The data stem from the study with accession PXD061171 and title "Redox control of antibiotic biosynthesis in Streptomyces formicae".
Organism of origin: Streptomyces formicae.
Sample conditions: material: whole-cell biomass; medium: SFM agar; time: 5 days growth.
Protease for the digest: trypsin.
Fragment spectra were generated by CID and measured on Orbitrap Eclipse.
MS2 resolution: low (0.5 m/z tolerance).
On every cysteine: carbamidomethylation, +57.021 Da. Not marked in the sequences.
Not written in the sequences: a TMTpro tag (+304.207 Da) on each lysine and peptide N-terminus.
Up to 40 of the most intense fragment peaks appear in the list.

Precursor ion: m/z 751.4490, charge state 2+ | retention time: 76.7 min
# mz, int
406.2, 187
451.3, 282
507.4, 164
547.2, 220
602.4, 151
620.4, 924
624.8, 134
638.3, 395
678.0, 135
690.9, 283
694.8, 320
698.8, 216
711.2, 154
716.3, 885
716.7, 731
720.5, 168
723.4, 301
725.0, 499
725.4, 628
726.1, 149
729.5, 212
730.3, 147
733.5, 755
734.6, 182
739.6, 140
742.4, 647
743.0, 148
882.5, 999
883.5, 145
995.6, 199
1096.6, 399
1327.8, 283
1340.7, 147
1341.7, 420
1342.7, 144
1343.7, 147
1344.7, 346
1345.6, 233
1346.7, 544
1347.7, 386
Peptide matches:
  TTLPPASLLER 0.90
Mass error: -0.1 ppm
Intensity explained: 30%
Order taken from the database: P4-E10
Ion assignments: {"y8": 882.5, "b3": 620.4, "precursor-H2O^2": 742.4, "y10": 1096.6, "b10": 1327.8, "y9": 995.6, "b1": 406.2, "b2": 507.4, "b3-H2O": 602.4, "y8+i": 883.5}